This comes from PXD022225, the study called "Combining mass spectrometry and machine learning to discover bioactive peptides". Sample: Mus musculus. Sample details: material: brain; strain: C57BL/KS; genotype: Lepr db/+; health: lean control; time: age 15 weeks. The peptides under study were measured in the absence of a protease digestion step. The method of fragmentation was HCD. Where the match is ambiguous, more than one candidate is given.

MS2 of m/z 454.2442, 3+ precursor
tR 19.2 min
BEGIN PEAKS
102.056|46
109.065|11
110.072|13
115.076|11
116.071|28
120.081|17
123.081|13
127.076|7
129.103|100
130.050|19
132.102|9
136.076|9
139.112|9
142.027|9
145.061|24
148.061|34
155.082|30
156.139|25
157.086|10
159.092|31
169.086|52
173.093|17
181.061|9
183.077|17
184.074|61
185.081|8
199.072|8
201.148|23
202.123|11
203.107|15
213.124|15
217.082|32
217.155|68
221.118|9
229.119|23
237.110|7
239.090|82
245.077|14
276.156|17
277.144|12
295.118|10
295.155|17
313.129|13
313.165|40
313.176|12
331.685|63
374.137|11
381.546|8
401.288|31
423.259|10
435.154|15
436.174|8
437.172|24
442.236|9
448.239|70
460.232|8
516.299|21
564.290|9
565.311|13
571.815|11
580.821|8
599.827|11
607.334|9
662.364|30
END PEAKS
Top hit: EAEWKEKAIKE, probability 0.98
Modifications: none; Precursor error: +5.4 ppm; Share of listed intensity explained: 22%; Backbone bonds with an ion: 5 of 10; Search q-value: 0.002; Observed mass: 1359.711 Da
What each peak is:
BEGIN PEAKS
102.056|46 = a1
109.065|11 = none
110.072|13 = none
115.076|11 = none
116.071|28 = none
120.081|17 = none
123.081|13 = none
127.076|7 = none
129.103|100 = none
130.050|19 = y1-H2O
132.102|9 = none
136.076|9 = none
139.112|9 = none
142.027|9 = none
145.061|24 = none
148.061|34 = y1
155.082|30 = none
156.139|25 = none
157.086|10 = none
159.092|31 = W immonium
169.086|52 = none
173.093|17 = a2
181.061|9 = none
183.077|17 = b2-H2O
184.074|61 = none
185.081|8 = none
199.072|8 = none
201.148|23 = none
202.123|11 = none
203.107|15 = none
213.124|15 = none
217.082|32 = none
217.155|68 = none
221.118|9 = none
229.119|23 = none
237.110|7 = none
239.090|82 = none
245.077|14 = none
276.156|17 = y2
277.144|12 = none
295.118|10 = none
295.155|17 = none
313.129|13 = none
313.165|40 = none
313.176|12 = none
331.685|63 = none
374.137|11 = none
381.546|8 = none
401.288|31 = none
423.259|10 = y7 2+
435.154|15 = none
436.174|8 = none
437.172|24 = none
442.236|9 = none
448.239|70 = parent-H2O 3+
460.232|8 = none
516.299|21 = y8 2+
564.290|9 = none
565.311|13 = none
571.815|11 = y9-H2O 2+
580.821|8 = y9 2+
599.827|11 = none
607.334|9 = b10 2+
662.364|30 = none
END PEAKS